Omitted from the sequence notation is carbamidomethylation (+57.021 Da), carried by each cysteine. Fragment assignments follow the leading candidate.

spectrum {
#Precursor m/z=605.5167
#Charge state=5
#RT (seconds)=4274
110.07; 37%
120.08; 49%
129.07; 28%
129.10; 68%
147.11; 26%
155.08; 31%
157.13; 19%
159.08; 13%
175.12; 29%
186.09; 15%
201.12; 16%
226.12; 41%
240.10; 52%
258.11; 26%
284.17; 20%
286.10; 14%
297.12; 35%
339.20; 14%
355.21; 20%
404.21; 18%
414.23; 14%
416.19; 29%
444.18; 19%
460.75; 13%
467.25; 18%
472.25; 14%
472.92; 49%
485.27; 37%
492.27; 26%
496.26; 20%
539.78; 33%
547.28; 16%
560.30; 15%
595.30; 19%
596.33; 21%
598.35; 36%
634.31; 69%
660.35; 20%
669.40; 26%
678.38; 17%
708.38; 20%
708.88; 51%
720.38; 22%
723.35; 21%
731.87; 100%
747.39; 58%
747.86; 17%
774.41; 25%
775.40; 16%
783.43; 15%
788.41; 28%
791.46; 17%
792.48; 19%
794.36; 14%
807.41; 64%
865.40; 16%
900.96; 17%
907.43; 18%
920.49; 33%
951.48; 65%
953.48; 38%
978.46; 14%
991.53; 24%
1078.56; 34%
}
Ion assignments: 129.10 y1-18, 807.41 y7, 110.07 imm. H, 1078.56 y10, 920.49 y8, 539.78 y10^2, 258.11 int ADA, 492.27 y4, 147.11 y1, 991.53 y9, 720.38 y6, 596.33 y11^2, 496.26 y9^2, 284.17 y2, 355.21 y3, 404.21 y7^2, 414.23 int LATQ, 460.75 y8^2
Hits:
  VADALTLATQHLDDLPASLSALSDLHAHK: probable
Chemical formula: C132H215N37O44; Calculated monoisotopic mass: 3022.5724 Da; Precursor error: -8.3 ppm; Backbone bonds with an ion: 10 of 28; Neutral mass: 3022.547 Da; Order not fixed by the main ion series: V1-S18, D24-L25

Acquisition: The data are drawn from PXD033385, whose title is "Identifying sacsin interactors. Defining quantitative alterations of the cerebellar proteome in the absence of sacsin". Species in the dataset: Homo sapiens and Mus musculus. Recorded for this sample: strain: C57BL/6; material: cerebellum; genotype: wild type; extract: whole tissue lysate (8 M urea); method: Orbitrap Exploris 480. Peptides were generated by digestion with trypsin. The fragments were produced by HCD.